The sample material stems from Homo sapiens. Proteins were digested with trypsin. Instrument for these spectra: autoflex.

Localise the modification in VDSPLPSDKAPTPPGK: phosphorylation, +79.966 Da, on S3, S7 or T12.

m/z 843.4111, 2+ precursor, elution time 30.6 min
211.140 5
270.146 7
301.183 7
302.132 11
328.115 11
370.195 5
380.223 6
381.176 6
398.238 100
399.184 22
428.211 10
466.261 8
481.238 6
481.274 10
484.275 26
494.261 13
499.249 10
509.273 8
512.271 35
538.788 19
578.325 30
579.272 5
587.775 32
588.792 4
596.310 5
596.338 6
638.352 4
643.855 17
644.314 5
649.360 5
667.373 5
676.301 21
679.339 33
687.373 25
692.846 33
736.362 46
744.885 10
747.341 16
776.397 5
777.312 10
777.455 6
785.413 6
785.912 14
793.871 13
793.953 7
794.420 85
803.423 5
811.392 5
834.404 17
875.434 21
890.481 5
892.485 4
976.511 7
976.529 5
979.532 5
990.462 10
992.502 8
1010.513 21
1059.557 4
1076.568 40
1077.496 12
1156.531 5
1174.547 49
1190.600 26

Result: site T12, VDSPLPSDKAPT(ph)PPGK. With the modification on T12 there is a fit to y6 at 676.301, y8 at 875.434 and b10 at 1010.513; with it on S7 there is not. Putting the modification on T12 matches b5 at 512.271, y11++ at 587.775 and y11 at 1174.547; putting it on S3 does not.

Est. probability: 99%
What each peak is:
mz,ion
301.183,y3
302.132,b3
381.176,b4-H2O
398.238,y4
399.184,b4
428.211,internal PSDK
481.274,y5-H3PO4
484.275,a5
494.261,b5-H2O
499.249,internal PSDKA
512.271,b5
538.788,y11-H3PO4++
578.325,y6-H3PO4
579.272,y11-NH3++
587.775,y11++
638.352,internal PLPSDK
643.855,y13-H3PO4++
644.314,y12++
649.360,y7-H3PO4
676.301,y6
687.373,y14-H3PO4++
692.846,y13++
736.362,y14++
744.885,y15-H3PO4++
747.341,y7
777.455,y8-H3PO4
793.871,y15++
794.420,precursor-H3PO4++
811.392,b8
834.404,precursor-H2O++
875.434,y8
892.485,y9-H3PO4
979.532,y10-H3PO4
990.462,y9
992.502,b10-H2O
1010.513,b10
1076.568,y11-H3PO4
1077.496,y10
1156.531,y11-H2O
1174.547,y11
1190.600,b12-H3PO4